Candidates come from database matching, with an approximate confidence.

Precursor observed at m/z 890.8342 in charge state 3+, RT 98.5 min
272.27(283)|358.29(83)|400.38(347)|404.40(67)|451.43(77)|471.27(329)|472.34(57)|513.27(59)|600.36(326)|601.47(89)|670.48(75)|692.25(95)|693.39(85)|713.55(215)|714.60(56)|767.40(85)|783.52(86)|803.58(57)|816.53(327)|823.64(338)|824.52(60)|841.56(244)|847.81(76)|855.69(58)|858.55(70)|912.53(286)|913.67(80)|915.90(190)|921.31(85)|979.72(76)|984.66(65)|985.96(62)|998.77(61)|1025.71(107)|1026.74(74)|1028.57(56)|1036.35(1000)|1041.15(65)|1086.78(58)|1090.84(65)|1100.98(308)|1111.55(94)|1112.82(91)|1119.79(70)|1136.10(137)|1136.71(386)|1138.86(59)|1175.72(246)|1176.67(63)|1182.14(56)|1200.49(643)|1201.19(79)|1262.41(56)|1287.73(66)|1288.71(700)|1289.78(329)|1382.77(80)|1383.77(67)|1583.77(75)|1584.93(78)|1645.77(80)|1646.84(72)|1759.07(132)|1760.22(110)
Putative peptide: [+304.2054]-VGAGNLPDFLPFLLAQIEAQPR 99%
Calculated mass: 2669.4848 Da | Precursor mass error: -1.5 ppm | Explained intensity: 76% | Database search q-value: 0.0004 | Source protein: Cullin-associated NEDD8-dissociated protein 2 (Cand2, Q9R0L4) | Precursor neutral mass: 2669.481 Da
Peaks accounted for: y2 (272.27), y3 (400.38), b1 (404.40), y4 (471.27), y4 M+1 (472.34), y9^2+ (513.27), y5 (600.36), y5 M+1 (601.47), y12^2+ (692.25), y6 (713.55), y6 M+1 (714.60), b12^2+ (767.40), b6 (816.53), b13^2+ (823.64), y7 (841.56), y8 (912.53), b15^2+ (915.90), b16^2+ (979.72), y17^2+ (984.66), y9 (1025.71), y9 M+1 (1026.74), b8 (1028.57), b17^2+ (1036.35), b18^2+ (1100.98), b19^2+ (1136.10), y10 (1138.86), b9 (1175.72), b9 M+1 (1176.67), b20^2+ (1200.49), b10 (1288.71), b10 M+1 (1289.78), y12 (1382.77), y12 M+1 (1383.77), b14 (1759.07), b14 M+1 (1760.22)

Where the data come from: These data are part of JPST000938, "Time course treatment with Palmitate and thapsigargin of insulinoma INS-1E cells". The sample material stems from Rattus rattus. The sample: material: INS-1E insulinoma cells; strain: INS-1E. Enzymatic digestion was performed using trypsin. These are CID spectra acquired on LTQ Orbitrap Velos. Fragments were measured at unit resolution, so match them within 0.5 m/z.